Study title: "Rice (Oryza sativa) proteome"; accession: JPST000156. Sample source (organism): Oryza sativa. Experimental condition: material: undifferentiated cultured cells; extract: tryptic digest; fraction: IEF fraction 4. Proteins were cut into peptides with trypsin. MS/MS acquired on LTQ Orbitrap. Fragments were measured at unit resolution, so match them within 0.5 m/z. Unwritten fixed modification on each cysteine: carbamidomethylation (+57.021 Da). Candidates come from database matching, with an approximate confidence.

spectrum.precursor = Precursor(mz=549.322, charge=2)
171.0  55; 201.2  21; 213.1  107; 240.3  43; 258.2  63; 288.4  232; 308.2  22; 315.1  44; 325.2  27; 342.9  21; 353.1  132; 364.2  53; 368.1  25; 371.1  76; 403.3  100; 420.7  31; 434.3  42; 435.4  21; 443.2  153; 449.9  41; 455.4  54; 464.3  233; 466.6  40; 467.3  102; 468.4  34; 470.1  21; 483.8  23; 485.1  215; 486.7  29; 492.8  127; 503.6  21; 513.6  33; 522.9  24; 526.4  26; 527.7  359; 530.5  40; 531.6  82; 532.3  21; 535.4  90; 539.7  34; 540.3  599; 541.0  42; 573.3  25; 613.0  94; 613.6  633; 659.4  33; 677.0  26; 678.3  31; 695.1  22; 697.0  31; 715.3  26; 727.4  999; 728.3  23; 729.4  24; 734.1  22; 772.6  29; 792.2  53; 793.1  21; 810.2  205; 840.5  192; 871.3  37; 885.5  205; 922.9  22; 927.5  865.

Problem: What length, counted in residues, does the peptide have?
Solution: 10 residues.

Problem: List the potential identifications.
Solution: AVSINPLDLR
Estimated probability: 0.99

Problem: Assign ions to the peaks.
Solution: y2 (288.4), y3 (403.3), y5 (613.6), y6 (727.4), y7 (840.5), y8 (927.5), y8^2 (464.3), b2 (171.0), b3 (258.2), b4 (371.1), b5 (485.1), b8 (810.2), b4-H2O (353.1), b5-H2O (467.3), b7-NH3 (678.3), precursor-H2O^2 (540.3), b5-H2O isotope (468.4), y6 isotope (728.3)

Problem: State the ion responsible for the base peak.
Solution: m/z 727.4: y6, the last 6 residues (NPLDLR), charge 1+.

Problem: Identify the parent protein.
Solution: NOGO-interacting mitochondrial protein (Os01g0753100, A0A0P0V8A4), residues 66 to 75 (other genes whose proteins hold it: 1).

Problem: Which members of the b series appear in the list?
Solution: b2, b3, b4, b5 and b8.

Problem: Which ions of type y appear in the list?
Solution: y2, y3, y5, y6, y7 and y8.